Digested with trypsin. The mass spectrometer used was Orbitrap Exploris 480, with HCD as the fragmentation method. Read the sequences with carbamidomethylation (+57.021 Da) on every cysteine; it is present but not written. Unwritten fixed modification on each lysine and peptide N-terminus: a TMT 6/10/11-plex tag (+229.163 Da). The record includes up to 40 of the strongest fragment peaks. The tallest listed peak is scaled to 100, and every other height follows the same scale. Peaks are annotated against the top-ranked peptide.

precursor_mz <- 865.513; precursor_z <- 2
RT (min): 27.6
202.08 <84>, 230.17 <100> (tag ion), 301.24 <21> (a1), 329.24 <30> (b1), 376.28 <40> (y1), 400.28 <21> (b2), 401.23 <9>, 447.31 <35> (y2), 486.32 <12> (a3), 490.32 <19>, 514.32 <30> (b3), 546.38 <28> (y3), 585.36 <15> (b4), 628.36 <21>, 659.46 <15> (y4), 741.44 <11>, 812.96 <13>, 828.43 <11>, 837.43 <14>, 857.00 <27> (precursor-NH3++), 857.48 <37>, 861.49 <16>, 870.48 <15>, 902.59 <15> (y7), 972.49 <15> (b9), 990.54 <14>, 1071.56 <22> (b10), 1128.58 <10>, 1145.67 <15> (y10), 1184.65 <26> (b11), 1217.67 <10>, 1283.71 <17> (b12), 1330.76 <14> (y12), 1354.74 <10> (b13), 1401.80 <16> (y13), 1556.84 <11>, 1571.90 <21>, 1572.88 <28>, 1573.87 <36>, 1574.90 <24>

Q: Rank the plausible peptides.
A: VANAGGEGSVIVAK [99%]

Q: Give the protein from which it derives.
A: Chaperonin GroEL (groL, A0AAD0YWA6, Chryseobacterium indologenes), residues 455 to 468 (not unique: other genes encoding it, 2).

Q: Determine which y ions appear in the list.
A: y1, y2, y3, y4, y7, y10, y12 and y13.

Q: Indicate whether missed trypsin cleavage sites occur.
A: No.